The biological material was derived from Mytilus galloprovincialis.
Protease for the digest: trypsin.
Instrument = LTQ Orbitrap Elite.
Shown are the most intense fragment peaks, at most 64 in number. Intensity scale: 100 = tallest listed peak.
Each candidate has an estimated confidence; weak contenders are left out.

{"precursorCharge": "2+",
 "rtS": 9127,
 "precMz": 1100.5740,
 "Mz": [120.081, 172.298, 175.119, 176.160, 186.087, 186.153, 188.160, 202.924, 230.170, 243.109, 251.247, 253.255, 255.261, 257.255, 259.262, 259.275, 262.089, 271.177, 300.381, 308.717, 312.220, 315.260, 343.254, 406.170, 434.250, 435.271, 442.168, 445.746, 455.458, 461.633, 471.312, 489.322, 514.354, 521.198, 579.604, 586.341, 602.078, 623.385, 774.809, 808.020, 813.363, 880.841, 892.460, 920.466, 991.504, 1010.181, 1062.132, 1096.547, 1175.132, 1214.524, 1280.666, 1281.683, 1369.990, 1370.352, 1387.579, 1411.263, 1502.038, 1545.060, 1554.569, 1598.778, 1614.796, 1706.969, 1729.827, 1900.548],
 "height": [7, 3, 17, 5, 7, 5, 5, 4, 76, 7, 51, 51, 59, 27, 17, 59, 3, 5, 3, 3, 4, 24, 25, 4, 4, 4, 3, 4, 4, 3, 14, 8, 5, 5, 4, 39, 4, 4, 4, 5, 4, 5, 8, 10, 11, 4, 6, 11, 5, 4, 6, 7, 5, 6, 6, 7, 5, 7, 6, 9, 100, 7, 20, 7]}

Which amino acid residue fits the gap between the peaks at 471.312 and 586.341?
That is a gap of 115.029, so it matches asparagine (N) with deamidation (residue mass 115.027).

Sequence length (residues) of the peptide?
Length: 18 residues.

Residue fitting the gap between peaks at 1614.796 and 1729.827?
The two peaks differ by 115.031; this matches asparagine (N) with deamidation, residue mass 115.027.

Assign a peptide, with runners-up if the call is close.
[+229.1629]-LQN[+0.9840]GYNAIGFSQGGQFLR
Estimated probability: 0.99

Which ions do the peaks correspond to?
Imm-F: 120.081
y1: 175.119
tag ion: 230.170
internal QGG: 243.109
y2-NH3: 271.177
a1: 315.260
b1: 343.254
internal GYNA: 406.170
y3: 435.271
b2: 471.312
b3: 586.341
y8: 892.460
b6: 920.466
b7: 991.504
y10: 1096.547
y12: 1280.666
y15: 1614.796
y16: 1729.827

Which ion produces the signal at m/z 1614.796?
m/z: 1614.796 | Ion: y15 | Description: the last 15 residues (GYNAIGFSQGGQFLR), charge 1+

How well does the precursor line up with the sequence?
The computed m/z is 1100.5711; the error is therefore +2.7 ppm.